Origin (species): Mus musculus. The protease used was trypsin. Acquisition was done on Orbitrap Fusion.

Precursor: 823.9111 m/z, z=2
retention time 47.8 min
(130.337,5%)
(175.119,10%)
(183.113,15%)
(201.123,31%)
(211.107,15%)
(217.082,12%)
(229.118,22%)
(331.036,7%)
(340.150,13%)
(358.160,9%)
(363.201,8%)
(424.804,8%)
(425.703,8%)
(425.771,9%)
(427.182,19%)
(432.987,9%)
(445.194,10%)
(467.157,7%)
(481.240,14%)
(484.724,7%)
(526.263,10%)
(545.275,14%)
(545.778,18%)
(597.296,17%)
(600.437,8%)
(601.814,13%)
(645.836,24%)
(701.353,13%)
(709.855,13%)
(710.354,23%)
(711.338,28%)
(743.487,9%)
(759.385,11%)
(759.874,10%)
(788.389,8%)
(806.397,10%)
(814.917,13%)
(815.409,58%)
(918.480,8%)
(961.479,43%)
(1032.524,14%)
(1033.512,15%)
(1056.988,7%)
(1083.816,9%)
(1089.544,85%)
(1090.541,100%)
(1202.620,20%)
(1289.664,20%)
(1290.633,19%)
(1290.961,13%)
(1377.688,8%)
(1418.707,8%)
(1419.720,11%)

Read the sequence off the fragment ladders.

The precursor appears at m/z 823.9111 with charge 2+; its neutral mass is 1645.808 Da.

Here is the y series, read from the C-terminus and starting from water plus a proton (19.018):
y1 175.119: +156.101 = R
y3 363.201: +188.082 = possibly S + T (order not shown)
y4 526.263: +163.062 = Y
y5 597.296: +71.033 = A
y6 711.338: +114.042 = N
y8 961.479: +250.141 = possibly H + L/I (order not shown)
y9 1032.524: +71.045 = A
y10 1089.544: +57.020 = G
y11 1202.620: +113.076 = L/I
y12 1289.664: +87.044 = S
y13 1418.707: +129.043 = E
Step from the last y ion to MH+: 228.11 = possibly D + L/I, or E + V, or M + P (order not shown)

Reading from the N-terminal end, the b series starts at a proton (1.007):
b2 229.118: +228.111 = possibly D + L/I, or E + V, or M + P (order not shown)
b3 358.160: +129.042 = E
b4 445.194: +87.034 = S

Reading, N- to C-terminus: [228.111]ESLGA[250.141]NAY[188.082]R (unresolved stretches are given as masses). Mass does not tell L from I, so L stands for either.

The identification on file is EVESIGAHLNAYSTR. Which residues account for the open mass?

EV accounts for the 228.111 gap (calc. 228.111).
HL accounts for the 250.141 gap (calc. 250.143).
ST accounts for the 188.082 gap (calc. 188.080).
Peptide mass: 1645.806 Da (calculated).

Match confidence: confident
Explained peaks: 175.119 (y1+), 201.123 (a2+), 211.107 (b2-H2O+), 217.082 (internal ES), 229.118 (b2+), 340.150 (b3-H2O+), 358.160 (b3+), 363.201 (y3+), 427.182 (b4-H2O+), 445.194 (b4+), 481.240 (y8++), 526.263 (y4+), 545.275 (y10++), 545.778 (y10++ isotope), 597.296 (y5+), 601.814 (y11++), 701.353 (y13-NH3++), 709.855 (y13++), 711.338 (y6+), 759.385 (y14++), 814.917 (prec-H2O++), 815.409 (prec-NH3++), 918.480 (b9-H2O+), 961.479 (y8+), 1032.524 (y9+), 1033.512 (b10-NH3+), 1089.544 (y10+), 1090.541 (y10+ isotope), 1202.620 (y11+), 1289.664 (y12+), 1418.707 (y13+), 1419.720 (y13+ isotope)